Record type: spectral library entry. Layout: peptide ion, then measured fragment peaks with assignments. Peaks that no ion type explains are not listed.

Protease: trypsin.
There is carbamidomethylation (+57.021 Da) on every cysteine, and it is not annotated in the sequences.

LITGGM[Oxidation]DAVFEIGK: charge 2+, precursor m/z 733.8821
120.081: 193 "imm. F"
129.102: 322 "y1-H2O"
147.113: 93 "y1"
199.180: 999 "a2"
204.134: 416 "y2"
227.175: 317 "b2"
317.219: 222 "y3"
446.260: 97 "y4"
593.327: 267 "y5"
620.795: 65 "y12(2+)"
692.398: 68 "y6"
763.433: 105 "y7"
878.460: 100 "y8"
1082.518: 72 "y10"
1139.537: 210 "y11"
1176.590: 301 "y12-CH4SO"
1240.586: 315 "y12"
Posterior probability: 0.99